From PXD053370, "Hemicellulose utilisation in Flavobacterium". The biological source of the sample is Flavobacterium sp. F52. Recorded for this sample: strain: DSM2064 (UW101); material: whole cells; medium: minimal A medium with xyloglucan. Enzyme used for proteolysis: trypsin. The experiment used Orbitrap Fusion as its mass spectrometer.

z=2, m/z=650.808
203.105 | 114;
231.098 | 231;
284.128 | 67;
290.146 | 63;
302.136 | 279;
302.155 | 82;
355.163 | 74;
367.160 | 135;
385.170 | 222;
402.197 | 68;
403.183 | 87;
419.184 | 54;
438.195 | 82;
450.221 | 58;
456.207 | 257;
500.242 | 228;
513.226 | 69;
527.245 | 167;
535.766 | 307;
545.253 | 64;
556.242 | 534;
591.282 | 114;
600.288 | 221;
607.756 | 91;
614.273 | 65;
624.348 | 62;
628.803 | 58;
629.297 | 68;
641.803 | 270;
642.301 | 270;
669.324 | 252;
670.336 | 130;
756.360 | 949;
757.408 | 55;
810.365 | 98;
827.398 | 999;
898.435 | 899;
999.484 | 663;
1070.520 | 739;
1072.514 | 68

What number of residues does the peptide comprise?
12 residues.

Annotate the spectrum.
827.398: y7 | 756.360: y6 | 898.435: y8 | 1070.520: y10 | 999.484: y9 | 556.242: y4 | 535.766: y10 2+ | 302.136: b3 | 641.803: prec-H2O 2+ | 642.301: prec-NH3 2+ | 456.207: b5-H2O | 669.324: y5 | 231.098: b2 | 500.242: y9 2+ | 385.170: b4-H2O | 600.288: y11 2+ | 527.245: b6-H2O | 203.105: a2 | 591.282: y11-H2O 2+ | 810.365: y7-NH3 | 403.183: b4 | 284.128: b3-H2O | 614.273: b7-H2O | 545.253: b6 | 290.146: y2 | 419.184: y3

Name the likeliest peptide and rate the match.
TEATAASIHEDR
ID confidence: 99%

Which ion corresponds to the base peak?
m/z 827.398: y7, the last 7 residues (ASIHEDR), charge 1+.

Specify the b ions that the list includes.
b2, b3, b4 and b6.

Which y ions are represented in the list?
y2, y3, y4, y5, y6, y7, y8, y9, y10 and y11.